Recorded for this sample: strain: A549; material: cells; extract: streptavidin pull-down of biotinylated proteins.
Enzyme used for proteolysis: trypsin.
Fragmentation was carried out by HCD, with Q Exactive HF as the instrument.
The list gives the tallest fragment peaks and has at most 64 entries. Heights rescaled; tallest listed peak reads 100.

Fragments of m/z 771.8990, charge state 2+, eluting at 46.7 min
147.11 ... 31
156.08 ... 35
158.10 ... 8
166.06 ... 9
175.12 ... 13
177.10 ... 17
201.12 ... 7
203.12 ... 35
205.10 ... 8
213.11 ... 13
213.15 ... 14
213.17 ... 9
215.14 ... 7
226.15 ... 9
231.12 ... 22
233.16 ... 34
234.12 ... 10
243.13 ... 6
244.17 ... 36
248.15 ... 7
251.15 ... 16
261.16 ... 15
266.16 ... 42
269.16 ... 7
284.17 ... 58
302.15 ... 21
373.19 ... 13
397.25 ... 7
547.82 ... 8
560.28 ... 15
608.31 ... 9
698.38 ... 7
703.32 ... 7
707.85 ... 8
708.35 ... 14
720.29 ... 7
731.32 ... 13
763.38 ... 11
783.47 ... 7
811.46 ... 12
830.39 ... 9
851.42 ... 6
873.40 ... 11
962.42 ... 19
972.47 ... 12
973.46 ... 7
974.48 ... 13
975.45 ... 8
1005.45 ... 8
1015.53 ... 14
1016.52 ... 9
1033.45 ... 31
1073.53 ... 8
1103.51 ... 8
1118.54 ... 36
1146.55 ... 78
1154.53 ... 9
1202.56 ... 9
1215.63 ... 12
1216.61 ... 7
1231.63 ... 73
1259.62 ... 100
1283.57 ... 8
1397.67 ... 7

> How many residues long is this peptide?
The peptide is 13 residues long.

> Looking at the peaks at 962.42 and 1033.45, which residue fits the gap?
The two peaks differ by 71.03; this matches alanine (A), residue mass 71.04.

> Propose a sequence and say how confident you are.
GFEDDRIEALLHK, confident, 99%

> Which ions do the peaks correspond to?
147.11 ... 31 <y1>
156.08 ... 35 <?>
158.10 ... 8 <?>
166.06 ... 9 <?>
175.12 ... 13 <?>
177.10 ... 17 <a2>
201.12 ... 7 <?>
203.12 ... 35 <?>
205.10 ... 8 <b2>
213.11 ... 13 <?>
213.15 ... 14 <?>
213.17 ... 9 <?>
215.14 ... 7 <?>
226.15 ... 9 <?>
231.12 ... 22 <?>
233.16 ... 34 <?>
234.12 ... 10 <?>
243.13 ... 6 <?>
244.17 ... 36 <?>
248.15 ... 7 <?>
251.15 ... 16 <?>
261.16 ... 15 <?>
266.16 ... 42 <y2-H2O>
269.16 ... 7 <?>
284.17 ... 58 <y2>
302.15 ... 21 <?>
373.19 ... 13 <?>
397.25 ... 7 <y3>
547.82 ... 8 <y9++>
560.28 ... 15 <?>
608.31 ... 9 <?>
698.38 ... 7 <?>
703.32 ... 7 <?>
707.85 ... 8 <?>
708.35 ... 14 <?>
720.29 ... 7 <b6>
731.32 ... 13 <?>
763.38 ... 11 <p-NH3++>
783.47 ... 7 <?>
811.46 ... 12 <?>
830.39 ... 9 <?>
851.42 ... 6 <?>
873.40 ... 11 <?>
962.42 ... 19 <b8>
972.47 ... 12 <?>
973.46 ... 7 <?>
974.48 ... 13 <?>
975.45 ... 8 <?>
1005.45 ... 8 <?>
1015.53 ... 14 <?>
1016.52 ... 9 <?>
1033.45 ... 31 <b9>
1073.53 ... 8 <?>
1103.51 ... 8 <?>
1118.54 ... 36 <a10>
1146.55 ... 78 <b10>
1154.53 ... 9 <?>
1202.56 ... 9 <?>
1215.63 ... 12 <?>
1216.61 ... 7 <?>
1231.63 ... 73 <a11>
1259.62 ... 100 <b11>
1283.57 ... 8 <?>
1397.67 ... 7 <?>

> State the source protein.
Presequence protease, mitochondrial (PITRM1, Q5JRX3), residues 419 to 431.